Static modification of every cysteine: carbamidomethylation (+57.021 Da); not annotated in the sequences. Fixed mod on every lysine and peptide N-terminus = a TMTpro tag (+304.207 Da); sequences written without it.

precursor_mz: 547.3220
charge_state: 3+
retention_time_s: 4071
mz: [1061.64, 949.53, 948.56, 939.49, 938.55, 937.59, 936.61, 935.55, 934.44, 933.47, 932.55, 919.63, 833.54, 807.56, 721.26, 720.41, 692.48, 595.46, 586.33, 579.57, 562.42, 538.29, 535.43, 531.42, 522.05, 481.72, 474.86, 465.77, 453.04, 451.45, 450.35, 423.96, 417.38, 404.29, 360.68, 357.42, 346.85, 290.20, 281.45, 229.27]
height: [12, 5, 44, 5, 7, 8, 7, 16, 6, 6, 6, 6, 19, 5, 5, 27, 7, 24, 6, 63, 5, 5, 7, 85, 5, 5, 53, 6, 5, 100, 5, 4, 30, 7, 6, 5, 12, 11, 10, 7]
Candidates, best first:
* TEGGALDLQK - 0.99
Calculated mass: 1638.9438 Da | Precursor error: +0.2 ppm | Share of listed intensity explained: 82% | Order not fixed by the main ion series: T1-E2, G3-A5
Fragment annotation: 290.20 y2^2; 346.85 y3^2; 360.68 b5^2; 404.29 y4^2; 417.38 b6^2; 451.45 y1; 465.77 b7-H2O^2; 474.86 b7^2; 531.42 b8^2; 535.43 b2; 562.42 y2-NH3; 579.57 y2; 586.33 b9-H2O^2; 595.46 b9^2; 692.48 y3; 720.41 b5; 721.26 b5+i; 807.56 y4; 833.54 b6; 948.56 b7; 949.53 b7+i; 1061.64 b8

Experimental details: Organism: Mus musculus. Half retinas extracted in methanol:acetonitrile:water, protein pellets resolubilized, reduced, alkylated, trypsin digested, C18 cleaned, TMTpro 16-plex labelled with pooled carrier; nanoLC 180 min on Orbitrap Eclipse with FAIMS, SPS MS3 real-time search, positive mode. Experimental condition: material: retina; mixed conditions: nine mouse strains at 4, 12 and 18 months, both sexes, plus pooled carrier channel. Protein cleavage by trypsin. Recorded with CID fragmentation (instrument: Orbitrap Eclipse). Low-resolution MS/MS; allow 0.5 m/z on fragment masses.